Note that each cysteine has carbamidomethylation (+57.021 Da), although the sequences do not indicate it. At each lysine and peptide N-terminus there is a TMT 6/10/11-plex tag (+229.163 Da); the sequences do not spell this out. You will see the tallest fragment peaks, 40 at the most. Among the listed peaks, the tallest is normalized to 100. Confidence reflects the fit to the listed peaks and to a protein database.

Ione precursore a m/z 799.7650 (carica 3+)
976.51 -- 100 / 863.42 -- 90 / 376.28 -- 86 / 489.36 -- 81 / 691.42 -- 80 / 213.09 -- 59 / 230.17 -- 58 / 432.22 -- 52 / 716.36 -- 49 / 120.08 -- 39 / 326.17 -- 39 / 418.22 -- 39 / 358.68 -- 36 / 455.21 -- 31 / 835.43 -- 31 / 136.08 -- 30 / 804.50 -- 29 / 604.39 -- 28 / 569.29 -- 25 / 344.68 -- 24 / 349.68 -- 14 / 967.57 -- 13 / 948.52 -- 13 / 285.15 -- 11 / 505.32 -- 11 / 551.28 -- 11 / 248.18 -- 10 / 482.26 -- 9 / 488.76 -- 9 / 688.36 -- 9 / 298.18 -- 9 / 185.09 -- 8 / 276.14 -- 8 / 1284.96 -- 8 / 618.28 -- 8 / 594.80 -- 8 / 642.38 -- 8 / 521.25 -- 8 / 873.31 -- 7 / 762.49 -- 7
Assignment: DHSFFIPDIEYLSDIK [99%]
Modifications: only the fixed ones; Formula: C107[13C]8H171N21[15N]2O32; Monoisotopic mass: 2396.2670 Da; Intensity explained: 89%; Backbone bonds with an ion: 12 of 15; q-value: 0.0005; Protein: Cytoplasmic 60S subunit biogenesis factor ZNF622 (ZNF622, Q969S3); Position in protein: 274-289; Observed mass: 2396.273 Da; Residues whose order the peaks leave open: D1-H2, P7-D8, I9-E10
Peaks accounted for: 976.51: b6 | 863.42: b5 | 376.28: y1 | 489.36: y2 | 691.42: y4 | 213.09: int(PD) | 230.17: intact tag | 432.22: b5^2 | 716.36: b4 | 120.08: immonium F | 326.17: int(IPD) | 358.68: b4^2 | 455.21: int(PDIE) | 835.43: a5 | 136.08: immonium Y | 804.50: y5 | 604.39: y3 | 569.29: b3 | 349.68: b4-H2O^2 | 967.57: y6 | 948.52: a6 | 285.15: b3^2 | 551.28: b3-H2O | 482.26: b2 | 488.76: b6^2 | 688.36: a4 | 185.09: int(PD-CO) | 276.14: b3-H2O^2 | 618.28: int(PDIEY) | 594.80: b8^2

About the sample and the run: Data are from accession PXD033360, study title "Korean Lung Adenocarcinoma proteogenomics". Sample organism: Homo sapiens. The proteins had been digested by trypsin. Instrument = Q Exactive; fragmentation = HCD.